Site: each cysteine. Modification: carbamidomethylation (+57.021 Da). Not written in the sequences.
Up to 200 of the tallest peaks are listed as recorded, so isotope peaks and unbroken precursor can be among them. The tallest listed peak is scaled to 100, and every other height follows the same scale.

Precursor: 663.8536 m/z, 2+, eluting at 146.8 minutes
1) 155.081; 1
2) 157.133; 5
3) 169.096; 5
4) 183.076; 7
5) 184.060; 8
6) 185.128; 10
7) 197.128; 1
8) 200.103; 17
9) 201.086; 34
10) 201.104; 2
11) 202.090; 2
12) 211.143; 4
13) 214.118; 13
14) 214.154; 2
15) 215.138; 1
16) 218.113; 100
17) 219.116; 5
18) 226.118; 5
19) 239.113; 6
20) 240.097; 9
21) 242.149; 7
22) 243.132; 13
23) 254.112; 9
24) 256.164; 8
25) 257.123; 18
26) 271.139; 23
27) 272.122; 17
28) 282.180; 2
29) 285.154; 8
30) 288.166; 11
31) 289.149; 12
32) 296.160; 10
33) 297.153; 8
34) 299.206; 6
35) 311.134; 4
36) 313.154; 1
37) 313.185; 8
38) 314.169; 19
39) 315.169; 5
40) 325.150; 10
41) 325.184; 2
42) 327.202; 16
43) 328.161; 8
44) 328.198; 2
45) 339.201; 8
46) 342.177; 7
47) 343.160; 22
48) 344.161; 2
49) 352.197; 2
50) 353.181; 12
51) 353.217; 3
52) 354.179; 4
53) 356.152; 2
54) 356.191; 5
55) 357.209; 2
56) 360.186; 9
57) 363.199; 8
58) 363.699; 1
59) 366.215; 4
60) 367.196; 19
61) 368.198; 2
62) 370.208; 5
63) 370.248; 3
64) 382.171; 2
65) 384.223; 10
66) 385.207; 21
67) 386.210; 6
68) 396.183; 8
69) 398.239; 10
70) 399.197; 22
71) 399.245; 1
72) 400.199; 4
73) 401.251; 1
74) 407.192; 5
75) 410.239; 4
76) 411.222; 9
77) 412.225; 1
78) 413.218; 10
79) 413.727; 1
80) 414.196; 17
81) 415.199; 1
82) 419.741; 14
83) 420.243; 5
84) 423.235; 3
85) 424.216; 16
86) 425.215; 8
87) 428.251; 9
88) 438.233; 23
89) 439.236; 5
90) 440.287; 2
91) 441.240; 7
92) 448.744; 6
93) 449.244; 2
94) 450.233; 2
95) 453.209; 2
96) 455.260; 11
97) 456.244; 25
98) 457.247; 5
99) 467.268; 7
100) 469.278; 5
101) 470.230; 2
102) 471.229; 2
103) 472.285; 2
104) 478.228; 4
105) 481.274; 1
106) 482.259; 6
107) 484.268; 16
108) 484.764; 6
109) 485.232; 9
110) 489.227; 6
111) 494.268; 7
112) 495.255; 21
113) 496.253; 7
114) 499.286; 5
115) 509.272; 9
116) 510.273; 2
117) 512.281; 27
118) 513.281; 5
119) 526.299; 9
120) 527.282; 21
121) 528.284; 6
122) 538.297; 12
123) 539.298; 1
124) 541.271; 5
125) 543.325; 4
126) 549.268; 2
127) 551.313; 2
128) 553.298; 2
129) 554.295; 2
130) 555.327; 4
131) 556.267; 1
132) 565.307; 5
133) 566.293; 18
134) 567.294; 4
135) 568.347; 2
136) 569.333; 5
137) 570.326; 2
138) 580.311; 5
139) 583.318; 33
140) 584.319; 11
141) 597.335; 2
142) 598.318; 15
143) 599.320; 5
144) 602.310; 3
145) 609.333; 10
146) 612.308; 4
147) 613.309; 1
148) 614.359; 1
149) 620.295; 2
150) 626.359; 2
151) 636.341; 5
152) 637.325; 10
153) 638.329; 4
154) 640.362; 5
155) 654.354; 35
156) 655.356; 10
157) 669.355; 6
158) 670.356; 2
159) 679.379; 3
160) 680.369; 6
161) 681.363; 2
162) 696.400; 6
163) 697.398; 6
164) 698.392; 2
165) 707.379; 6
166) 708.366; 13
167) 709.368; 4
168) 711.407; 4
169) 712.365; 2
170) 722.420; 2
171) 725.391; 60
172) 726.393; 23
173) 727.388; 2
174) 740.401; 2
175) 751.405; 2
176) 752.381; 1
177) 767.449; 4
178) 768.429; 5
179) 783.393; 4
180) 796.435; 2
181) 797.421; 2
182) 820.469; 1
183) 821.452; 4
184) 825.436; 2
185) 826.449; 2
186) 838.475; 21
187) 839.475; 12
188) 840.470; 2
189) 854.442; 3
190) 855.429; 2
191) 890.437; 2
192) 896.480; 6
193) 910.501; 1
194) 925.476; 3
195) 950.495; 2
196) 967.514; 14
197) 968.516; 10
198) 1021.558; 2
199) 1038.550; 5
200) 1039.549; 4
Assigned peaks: 157.133 = internal-LA-CO, 185.128 = internal-LA, 200.103 = y2-H2O, 201.086 = y2-NH3, 201.104 = y2-H2O iso1, 202.090 = y2-NH3 iso1, 214.118 = internal-AAA, 214.154 = internal-QL-CO, 215.138 = internal-IE-CO, 218.113 = y2, 219.116 = y2 iso1, 242.149 = internal-QL, 243.132 = internal-IE, 254.112 = b3-NH3, 256.164 = internal-LAA, 257.123 = internal-QQ, 271.139 = b3, 272.122 = y3-NH3, 289.149 = y3, 296.160 = internal-AIE-H2O, 313.185 = internal-QLA, 314.169 = internal-AIE, 315.169 = internal-AIE iso1, 327.202 = internal-LAAA, 328.161 = internal-AQQ, 342.177 = y4-H2O, 343.160 = y4-NH3, 344.161 = y4-NH3 iso1, 360.186 = y4, 370.208 = internal-QQL, 382.171 = b4-NH3, 384.223 = internal-QLAA, 385.207 = internal-AAIE, 386.210 = internal-AAIE iso1, 399.197 = b4, 400.199 = b4 iso1, 489.227 = y5, 494.268 = b5-H2O, 495.255 = b5-NH3, 512.281 = b5, 513.281 = b5 iso1, 555.327 = a6, 565.307 = b6-H2O, 566.293 = b6-NH3, 567.294 = b6-NH3 iso1, 583.318 = b6, 584.319 = b6 iso1, 602.310 = y6, 626.359 = a7, 636.341 = b7-H2O, 637.325 = b7-NH3, 638.329 = b7-NH3 iso1, 654.354 = b7, 655.356 = b7 iso1, 697.398 = a8, 707.379 = b8-H2O, 708.366 = b8-NH3, 709.368 = b8-NH3 iso1, 725.391 = b8, 726.393 = b8 iso1, 820.469 = b9-H2O, 821.452 = b9-NH3, 838.475 = b9, 839.475 = b9 iso1, 910.501 = y10-H2O, 950.495 = b10-NH3, 967.514 = b10, 968.516 = b10 iso1, 1038.550 = b11, 1039.549 = b11 iso1
Match: AAQQLAAAIEAAAQ (confidence 99%)
Elemental formula: C56H95N17O20
Share of listed intensity explained: 56%
Backbone bonds with an ion: 10 of 13
Taxon: Pseudomonas aeruginosa
Neutral mass: 1325.693 Da

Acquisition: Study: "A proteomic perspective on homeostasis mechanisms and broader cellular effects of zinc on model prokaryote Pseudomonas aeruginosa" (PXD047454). The biological source of the sample is Pseudomonas aeruginosa PAO1. Recorded for this sample: material: cells; medium: M9 minimal medium; time: 16 h (mid-log phase). Cleaved with trypsin. The instrument was Q Exactive.